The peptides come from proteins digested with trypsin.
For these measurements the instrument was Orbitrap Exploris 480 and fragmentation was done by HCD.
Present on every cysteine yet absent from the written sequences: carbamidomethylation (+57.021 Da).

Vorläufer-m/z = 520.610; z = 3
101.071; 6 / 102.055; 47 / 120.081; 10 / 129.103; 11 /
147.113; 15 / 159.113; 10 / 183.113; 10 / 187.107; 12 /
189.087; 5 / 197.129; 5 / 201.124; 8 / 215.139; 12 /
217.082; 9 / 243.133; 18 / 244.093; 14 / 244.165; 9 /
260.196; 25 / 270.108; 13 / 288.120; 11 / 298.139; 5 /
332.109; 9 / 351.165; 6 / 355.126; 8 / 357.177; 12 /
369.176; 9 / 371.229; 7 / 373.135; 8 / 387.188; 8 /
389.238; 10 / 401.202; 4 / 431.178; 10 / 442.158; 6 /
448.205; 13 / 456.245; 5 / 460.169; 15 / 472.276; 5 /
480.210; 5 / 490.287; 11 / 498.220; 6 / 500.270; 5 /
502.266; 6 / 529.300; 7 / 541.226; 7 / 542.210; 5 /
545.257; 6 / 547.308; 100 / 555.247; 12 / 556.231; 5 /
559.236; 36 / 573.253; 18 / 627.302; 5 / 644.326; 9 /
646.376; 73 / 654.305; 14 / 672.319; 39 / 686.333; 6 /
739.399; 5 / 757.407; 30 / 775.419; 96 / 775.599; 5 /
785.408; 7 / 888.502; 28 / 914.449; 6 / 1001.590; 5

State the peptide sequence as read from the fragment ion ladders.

The precursor appears at m/z 520.610 with charge 3+; its neutral mass is 1558.808 Da.

y ions, from the C-terminus, starting at water plus a proton (19.018):
y1 147.113: +128.095 = K
y2 260.196: +113.083 = L/I
y3 389.238: +129.042 = E
y4 490.287: +101.049 = T
y5 547.308: +57.021 = G
y6 646.376: +99.068 = V
y7 775.419: +129.043 = E
y8 888.502: +113.083 = L/I
y9 1001.590: +113.088 = L/I
From the final y ion to the whole peptide (MH+): 558.23 = a stretch of undetermined residues

b-ion ladder, read starting at the N-terminus, from a single proton (1.007):
b2 187.107: +186.100 = perhaps S + V (order unknown)
b4 431.178: +244.071 = perhaps D + E, or M(+15.99) + P (order unknown)
b5 559.236: +128.058 = Q
b6 672.319: +113.083 = L/I
b7 785.408: +113.089 = L/I
b8 914.449: +129.041 = E

What the steps support is <gap 186.100><gap 244.071>QLLEVGTELK; they leave the rest open. L is written for L/I.

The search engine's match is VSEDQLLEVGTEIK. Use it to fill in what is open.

- VS: calculated 186.100, observed 186.100
- ED: calculated 244.070, observed 244.071
The whole peptide comes to 1558.809 Da, against 1558.808 measured.

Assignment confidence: secure
Ion assignments: {"imm Q": 101.071, "imm E": 102.055, "y1-H2O+": 129.103, "y1+": 147.113, "a2+": 159.113, "b2+": 187.107, "int SE-CO": 189.087, "int LE-CO": 215.139, "int SE": 217.082, "int LE": 243.133, "int DQ": 244.093, "y2+": 260.196, "int GTE-H2O": 270.108, "int GTE": 288.120, "b3-H2O+": 298.139, "int SED": 332.109, "int EDQ-H2O": 355.126, "int DQL": 357.177, "y3-H2O+": 371.229, "int EDQ": 373.135, "int EVGT": 387.188, "y3+": 389.238, "int GTEI": 401.202, "b4+": 431.178, "int SEDQ": 460.169, "y4-H2O+": 472.276, "y4+": 490.287, "y5-H2O+": 529.300, "b5-H2O+": 541.226, "b5-NH3+": 542.210, "y5+": 547.308, "b5+": 559.236, "a6+": 644.326, "y6+": 646.376, "b6-H2O+": 654.305, "b6+": 672.319, "y7-H2O+": 757.407, "y7+": 775.419, "b7+": 785.408, "y8+": 888.502, "b8+": 914.449, "y9+": 1001.590}